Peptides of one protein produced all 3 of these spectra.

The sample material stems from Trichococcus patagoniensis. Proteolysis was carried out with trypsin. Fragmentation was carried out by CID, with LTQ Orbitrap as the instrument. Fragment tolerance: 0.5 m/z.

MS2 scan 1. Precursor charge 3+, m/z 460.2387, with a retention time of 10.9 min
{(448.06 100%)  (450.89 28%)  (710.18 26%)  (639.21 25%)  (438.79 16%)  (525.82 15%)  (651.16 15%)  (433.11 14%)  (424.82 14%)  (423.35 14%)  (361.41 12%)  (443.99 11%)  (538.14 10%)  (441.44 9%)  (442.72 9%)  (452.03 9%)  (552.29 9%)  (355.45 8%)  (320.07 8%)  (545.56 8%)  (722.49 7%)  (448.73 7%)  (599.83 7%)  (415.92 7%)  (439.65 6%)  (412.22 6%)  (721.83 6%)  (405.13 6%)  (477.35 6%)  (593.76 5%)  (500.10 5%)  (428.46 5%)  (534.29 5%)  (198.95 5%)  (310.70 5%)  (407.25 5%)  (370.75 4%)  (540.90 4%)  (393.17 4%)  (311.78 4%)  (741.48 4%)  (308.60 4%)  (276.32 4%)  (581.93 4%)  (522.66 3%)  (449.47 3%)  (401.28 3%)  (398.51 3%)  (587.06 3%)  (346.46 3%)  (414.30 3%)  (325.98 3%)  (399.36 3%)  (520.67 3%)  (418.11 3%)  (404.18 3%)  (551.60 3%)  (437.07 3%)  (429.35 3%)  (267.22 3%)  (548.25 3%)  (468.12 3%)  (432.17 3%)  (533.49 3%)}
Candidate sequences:
1. EAQKVLASEM(ox)TR (confidence 99%)
Peak assignments:
{(448.06 100%) [?]  (450.89 28%) [?]  (710.18 26%) [y6]  (639.21 25%) [y5]  (438.79 16%) [?]  (525.82 15%) [y9^2+]  (651.16 15%) [?]  (433.11 14%) [?]  (424.82 14%) [?]  (423.35 14%) [y3]  (361.41 12%) [?]  (443.99 11%) [?]  (538.14 10%) [b5-H2O]  (441.44 9%) [?]  (442.72 9%) [?]  (452.03 9%) [?]  (552.29 9%) [y4 or b10^2+]  (355.45 8%) [y6^2+]  (320.07 8%) [?]  (545.56 8%) [?]  (722.49 7%) [?]  (448.73 7%) [?]  (599.83 7%) [?]  (415.92 7%) [?]  (439.65 6%) [?]  (412.22 6%) [?]  (721.83 6%) [?]  (405.13 6%) [?]  (477.35 6%) [?]  (593.76 5%) [?]  (500.10 5%) [?]  (428.46 5%) [?]  (534.29 5%) [?]  (198.95 5%) [?]  (310.70 5%) [?]  (407.25 5%) [?]  (370.75 4%) [?]  (540.90 4%) [?]  (393.17 4%) [?]  (311.78 4%) [?]  (741.48 4%) [?]  (308.60 4%) [?]  (276.32 4%) [?]  (581.93 4%) [?]  (522.66 3%) [?]  (449.47 3%) [?]  (401.28 3%) [?]  (398.51 3%) [?]  (587.06 3%) [?]  (346.46 3%) [?]  (414.30 3%) [?]  (325.98 3%) [?]  (399.36 3%) [?]  (520.67 3%) [?]  (418.11 3%) [?]  (404.18 3%) [?]  (551.60 3%) [?]  (437.07 3%) [?]  (429.35 3%) [?]  (267.22 3%) [?]  (548.25 3%) [?]  (468.12 3%) [?]  (432.17 3%) [?]  (533.49 3%) [?]}

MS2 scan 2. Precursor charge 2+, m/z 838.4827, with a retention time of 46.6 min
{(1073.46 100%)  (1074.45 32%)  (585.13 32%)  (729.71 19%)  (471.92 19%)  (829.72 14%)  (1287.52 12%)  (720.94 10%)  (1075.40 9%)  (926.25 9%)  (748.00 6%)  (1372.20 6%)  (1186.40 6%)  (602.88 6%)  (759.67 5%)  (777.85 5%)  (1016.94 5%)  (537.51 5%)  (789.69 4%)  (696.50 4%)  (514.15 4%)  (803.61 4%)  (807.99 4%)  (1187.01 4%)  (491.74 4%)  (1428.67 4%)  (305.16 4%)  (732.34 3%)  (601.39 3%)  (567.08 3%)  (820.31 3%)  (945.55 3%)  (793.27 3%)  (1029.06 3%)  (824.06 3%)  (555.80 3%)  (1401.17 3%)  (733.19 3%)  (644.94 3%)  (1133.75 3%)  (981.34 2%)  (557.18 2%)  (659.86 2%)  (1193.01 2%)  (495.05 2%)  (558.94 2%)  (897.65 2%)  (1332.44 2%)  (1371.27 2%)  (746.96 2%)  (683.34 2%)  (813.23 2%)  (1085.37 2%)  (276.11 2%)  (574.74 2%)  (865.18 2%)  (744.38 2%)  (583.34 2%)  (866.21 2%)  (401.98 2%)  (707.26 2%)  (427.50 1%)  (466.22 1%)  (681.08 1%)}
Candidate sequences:
1. AFGLTIPLMLKADGTK (confidence 99%)
Peak assignments:
{(1073.46 100%) [y10]  (1074.45 32%) [y10 isotope]  (585.13 32%) [b6-H2O]  (729.71 19%) [y14^2+]  (471.92 19%) [b5-H2O]  (829.72 14%) [?]  (1287.52 12%) [y12]  (720.94 10%) [?]  (1075.40 9%) [?]  (926.25 9%) [b9-H2O]  (748.00 6%) [?]  (1372.20 6%) [?]  (1186.40 6%) [?]  (602.88 6%) [?]  (759.67 5%) [?]  (777.85 5%) [?]  (1016.94 5%) [?]  (537.51 5%) [?]  (789.69 4%) [?]  (696.50 4%) [?]  (514.15 4%) [?]  (803.61 4%) [?]  (807.99 4%) [?]  (1187.01 4%) [?]  (491.74 4%) [?]  (1428.67 4%) [b14]  (305.16 4%) [y3]  (732.34 3%) [y7]  (601.39 3%) [?]  (567.08 3%) [?]  (820.31 3%) [?]  (945.55 3%) [?]  (793.27 3%) [?]  (1029.06 3%) [?]  (824.06 3%) [?]  (555.80 3%) [?]  (1401.17 3%) [?]  (733.19 3%) [?]  (644.94 3%) [?]  (1133.75 3%) [?]  (981.34 2%) [?]  (557.18 2%) [?]  (659.86 2%) [?]  (1193.01 2%) [?]  (495.05 2%) [?]  (558.94 2%) [?]  (897.65 2%) [?]  (1332.44 2%) [?]  (1371.27 2%) [?]  (746.96 2%) [?]  (683.34 2%) [?]  (813.23 2%) [?]  (1085.37 2%) [?]  (276.11 2%) [?]  (574.74 2%) [?]  (865.18 2%) [?]  (744.38 2%) [?]  (583.34 2%) [?]  (866.21 2%) [?]  (401.98 2%) [?]  (707.26 2%) [?]  (427.50 1%) [?]  (466.22 1%) [?]  (681.08 1%) [?]}

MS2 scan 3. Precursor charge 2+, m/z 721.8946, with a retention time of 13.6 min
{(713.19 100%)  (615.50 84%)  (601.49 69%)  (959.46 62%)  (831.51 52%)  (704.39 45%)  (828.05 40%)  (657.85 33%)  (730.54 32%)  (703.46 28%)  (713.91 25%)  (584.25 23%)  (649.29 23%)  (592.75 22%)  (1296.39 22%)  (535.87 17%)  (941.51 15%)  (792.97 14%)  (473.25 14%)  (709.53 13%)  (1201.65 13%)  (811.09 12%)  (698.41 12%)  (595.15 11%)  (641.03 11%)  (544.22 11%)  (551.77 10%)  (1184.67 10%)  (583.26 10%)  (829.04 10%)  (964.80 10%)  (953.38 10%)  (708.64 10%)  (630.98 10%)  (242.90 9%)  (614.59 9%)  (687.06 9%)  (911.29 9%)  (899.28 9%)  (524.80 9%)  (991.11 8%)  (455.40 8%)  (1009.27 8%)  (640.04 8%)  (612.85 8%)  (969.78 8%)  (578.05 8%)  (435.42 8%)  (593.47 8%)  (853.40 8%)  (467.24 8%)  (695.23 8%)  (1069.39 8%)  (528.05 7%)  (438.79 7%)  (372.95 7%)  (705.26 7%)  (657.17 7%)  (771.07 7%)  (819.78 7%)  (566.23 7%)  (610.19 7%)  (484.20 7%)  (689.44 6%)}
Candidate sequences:
1. GAINQQTDAAGLRK (confidence 99%)
Peak assignments:
{(713.19 100%) [?]  (615.50 84%) [y6]  (601.49 69%) [y11^2+]  (959.46 62%) [y9]  (831.51 52%) [y8]  (704.39 45%) [?]  (828.05 40%) [b8]  (657.85 33%) [y12^2+]  (730.54 32%) [y7]  (703.46 28%) [?]  (713.91 25%) [?]  (584.25 23%) [a6]  (649.29 23%) [?]  (592.75 22%) [?]  (1296.39 22%) [?]  (535.87 17%) [?]  (941.51 15%) [y9-H2O]  (792.97 14%) [?]  (473.25 14%) [y4]  (709.53 13%) [?]  (1201.65 13%) [y11]  (811.09 12%) [?]  (698.41 12%) [?]  (595.15 11%) [b6-NH3]  (641.03 11%) [?]  (544.22 11%) [y5]  (551.77 10%) [?]  (1184.67 10%) [?]  (583.26 10%) [?]  (829.04 10%) [b8 isotope]  (964.80 10%) [?]  (953.38 10%) [b10-NH3]  (708.64 10%) [?]  (630.98 10%) [?]  (242.90 9%) [?]  (614.59 9%) [?]  (687.06 9%) [?]  (911.29 9%) [?]  (899.28 9%) [b9]  (524.80 9%) [?]  (991.11 8%) [?]  (455.40 8%) [y4-H2O]  (1009.27 8%) [b11-H2O]  (640.04 8%) [?]  (612.85 8%) [?]  (969.78 8%) [?]  (578.05 8%) [?]  (435.42 8%) [?]  (593.47 8%) [?]  (853.40 8%) [?]  (467.24 8%) [b5-NH3]  (695.23 8%) [b7-H2O]  (1069.39 8%) [y10-H2O]  (528.05 7%) [?]  (438.79 7%) [?]  (372.95 7%) [?]  (705.26 7%) [?]  (657.17 7%) [?]  (771.07 7%) [?]  (819.78 7%) [?]  (566.23 7%) [?]  (610.19 7%) [?]  (484.20 7%) [b5]  (689.44 6%) [?]}

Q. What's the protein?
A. Tyrosine--tRNA ligase (tyrS, A0A2T5IPC6).

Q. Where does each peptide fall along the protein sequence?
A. GAINQQTDAAGLRK (11-24), AFGLTIPLMLKADGTK (215-230), EAQKVLASEMTR (293-304).

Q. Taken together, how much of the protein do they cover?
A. Coverage = 42/420 residues = 10%.